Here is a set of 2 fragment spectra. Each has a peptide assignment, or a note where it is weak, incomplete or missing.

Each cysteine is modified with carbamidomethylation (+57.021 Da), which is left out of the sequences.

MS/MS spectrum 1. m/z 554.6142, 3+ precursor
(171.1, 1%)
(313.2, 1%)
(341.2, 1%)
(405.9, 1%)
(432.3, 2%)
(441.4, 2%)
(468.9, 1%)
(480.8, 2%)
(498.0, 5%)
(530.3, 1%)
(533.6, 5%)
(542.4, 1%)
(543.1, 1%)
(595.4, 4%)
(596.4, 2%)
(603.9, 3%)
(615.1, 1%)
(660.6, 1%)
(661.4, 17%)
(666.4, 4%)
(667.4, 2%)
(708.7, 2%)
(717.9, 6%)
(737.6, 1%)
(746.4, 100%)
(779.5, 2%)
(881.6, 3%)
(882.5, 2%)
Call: GIGLDFVHDNGYNLK, probability 50%; GLGLDFVHDNGYNLK, probability 50%
These differ only by I and L, which have the same mass.
Matched peaks (first sequence): 498.0 y13 3+, 603.9 y10 2+, 661.4 y11 2+, 717.9 y12 2+, 746.4 y13 2+

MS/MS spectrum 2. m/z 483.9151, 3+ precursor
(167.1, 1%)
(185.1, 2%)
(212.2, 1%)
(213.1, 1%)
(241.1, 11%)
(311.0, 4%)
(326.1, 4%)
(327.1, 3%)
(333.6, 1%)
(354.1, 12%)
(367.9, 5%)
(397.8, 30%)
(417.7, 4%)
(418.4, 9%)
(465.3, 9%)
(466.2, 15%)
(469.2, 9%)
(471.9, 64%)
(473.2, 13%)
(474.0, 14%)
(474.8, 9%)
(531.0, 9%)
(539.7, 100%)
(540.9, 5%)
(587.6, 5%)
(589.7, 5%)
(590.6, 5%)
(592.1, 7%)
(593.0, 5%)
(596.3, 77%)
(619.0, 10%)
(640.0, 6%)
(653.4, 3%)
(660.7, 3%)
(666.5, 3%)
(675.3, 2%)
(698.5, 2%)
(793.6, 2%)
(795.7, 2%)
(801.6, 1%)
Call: EELDQTLTDLHK[Label:13C(6)15N(2)], probability 99%
Precursor mass error: -0.3 ppm
Protein: 5-methyltetrahydropteroyltriglutamate--homocysteine methyltransferase (metE, A6QE38)
Position in protein: 35-46
Matched peaks: 241.1 b2-H2O, 354.1 b3-H2O, 367.9 y6 2+, 397.8 y10 3+, 418.4 y7 2+, 466.2 b8 2+, 469.2 b4-H2O, 473.2 y8-H2O 2+, 531.0 y9-H2O 2+, 539.7 y9 2+, 596.3 y10 2+

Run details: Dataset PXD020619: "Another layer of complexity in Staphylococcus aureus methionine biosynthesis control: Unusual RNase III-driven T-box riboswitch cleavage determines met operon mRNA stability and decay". In terms of species, the sample is from Staphylococcus aureus subsp. aureus str. Newman. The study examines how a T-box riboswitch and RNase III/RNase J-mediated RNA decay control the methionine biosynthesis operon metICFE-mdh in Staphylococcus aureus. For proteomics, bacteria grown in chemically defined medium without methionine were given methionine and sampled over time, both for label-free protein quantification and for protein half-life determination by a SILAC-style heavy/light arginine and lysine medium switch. The digestion used trypsin. Fragment m/z values are accurate only to about 0.5.